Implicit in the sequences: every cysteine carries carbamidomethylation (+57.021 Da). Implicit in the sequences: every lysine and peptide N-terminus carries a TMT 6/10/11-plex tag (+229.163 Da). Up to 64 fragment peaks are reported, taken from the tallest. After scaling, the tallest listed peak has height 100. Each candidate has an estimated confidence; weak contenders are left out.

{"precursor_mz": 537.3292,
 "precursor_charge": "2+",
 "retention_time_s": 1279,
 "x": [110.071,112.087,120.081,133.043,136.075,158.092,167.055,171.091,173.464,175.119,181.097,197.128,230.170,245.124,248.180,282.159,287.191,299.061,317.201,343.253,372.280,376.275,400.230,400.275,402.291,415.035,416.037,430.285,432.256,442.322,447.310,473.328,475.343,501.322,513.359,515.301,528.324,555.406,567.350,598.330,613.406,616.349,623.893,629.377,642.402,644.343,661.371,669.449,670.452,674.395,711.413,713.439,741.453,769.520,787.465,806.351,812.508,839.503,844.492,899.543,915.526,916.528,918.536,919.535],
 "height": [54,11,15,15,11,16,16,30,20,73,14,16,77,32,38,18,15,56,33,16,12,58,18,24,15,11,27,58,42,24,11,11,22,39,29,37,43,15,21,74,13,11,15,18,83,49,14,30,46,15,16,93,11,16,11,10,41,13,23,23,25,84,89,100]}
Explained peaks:
175.119  y1
432.256  y4
787.465  y7
287.191  b1
400.275  b2
513.359  b3
642.402  b4
713.439  b5
812.508  b6
899.543  b7
158.092  y1-NH3
245.124  y2-NH3
372.280  a2
528.324  precursor-H2O^2
112.087  immonium R-NH3
230.170  whole tag
Proposed sequence: GLLEAVSR
Match probability: 0.99
Runners-up: none close
Modifications: only the fixed ones; Elemental formula: C44[13C]4H85N12[15N]O14; Calculated mass: 1072.6443 Da; Precursor error: -0.5 ppm; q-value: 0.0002; Source protein: GPI ethanolamine phosphate transferase 3-like protein (CTHT_0023260, G0S4R5); Position in protein: 991-998; Organism: Chaetomium thermophilum; Neutral mass: 1072.644 Da; Order not fixed by the main ion series: none

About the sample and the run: The sample analysed here came from Thermochaetoides thermophila. Conditions of this sample: strain: CGMCC 3.17990; material: mycelium; medium: CCM medium; time: 3 days growth; temperature: 30, 50 and 55 °C mixed in one TMT set; fraction: 15. Protease for the digest: trypsin. The peptide ions were fragmented by HCD; the mass spectrometer was Q Exactive Plus.